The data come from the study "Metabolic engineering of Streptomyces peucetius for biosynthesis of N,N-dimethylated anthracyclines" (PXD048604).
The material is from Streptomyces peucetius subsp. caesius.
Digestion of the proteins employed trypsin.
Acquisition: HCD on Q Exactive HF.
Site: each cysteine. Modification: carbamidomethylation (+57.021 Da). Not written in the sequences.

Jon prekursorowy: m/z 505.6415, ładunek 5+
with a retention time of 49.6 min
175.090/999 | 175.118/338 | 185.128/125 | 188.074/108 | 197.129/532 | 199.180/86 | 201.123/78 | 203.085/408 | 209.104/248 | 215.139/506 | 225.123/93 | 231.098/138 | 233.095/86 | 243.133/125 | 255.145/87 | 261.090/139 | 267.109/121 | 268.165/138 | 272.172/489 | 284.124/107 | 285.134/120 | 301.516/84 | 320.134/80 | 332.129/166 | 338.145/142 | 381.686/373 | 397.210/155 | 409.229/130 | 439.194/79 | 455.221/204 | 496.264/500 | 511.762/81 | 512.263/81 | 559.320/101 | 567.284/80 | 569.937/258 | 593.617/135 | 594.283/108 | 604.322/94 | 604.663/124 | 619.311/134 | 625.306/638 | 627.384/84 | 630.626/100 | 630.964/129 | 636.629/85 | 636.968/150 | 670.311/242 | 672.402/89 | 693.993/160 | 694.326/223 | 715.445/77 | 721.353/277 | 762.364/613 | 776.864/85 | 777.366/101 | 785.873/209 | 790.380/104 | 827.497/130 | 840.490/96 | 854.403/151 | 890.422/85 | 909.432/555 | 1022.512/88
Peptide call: AMELATEAHEGFSQIFHESHPR [0.99]
Modified residues: none
Monoisotopic mass: 2523.1601 Da
Intensity explained: 79%
Backbone bonds with an ion: 18 of 21
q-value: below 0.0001
Precursor neutral mass: 2523.171 Da
Order taken from the database: A1-M2, G11-F12, S13-Q14
Annotated peaks: 175.090 a2, 175.118 y1, 185.128 LA internal, 203.085 b2, 209.104 y5^3+, 215.139 EL-CO internal, 225.123 EL-H2O internal, 231.098 TE internal, 233.095 ME-CO internal, 243.133 EL internal, 255.145 y2-NH3, 261.090 ME internal, 267.109 HE internal, 272.172 y2, 285.134 FH internal, 320.134 EAH-H2O internal, 332.129 b3, 338.145 EAH internal, 381.686 y6^2+, 409.229 y3, 439.194 TEAH internal, 455.221 y7^2+, 496.264 y4, 511.762 y8^2+, 512.263 y8^2+ M+1, 567.284 y9-NH3^2+, 569.937 y14^3+, 593.617 y15^3+, 619.311 y10^2+, 625.306 y5, 636.629 y16^3+, 636.968 y16^3+ M+1, 670.311 y17^3+, 693.993 y18^3+, 694.326 y18^3+ M+1, 721.353 y12^2+, 762.364 y6, 776.864 y13-H2O^2+, 777.366 y13-NH3^2+, 785.873 y13^2+, 854.403 y14^2+, 909.432 y7, 1022.512 y8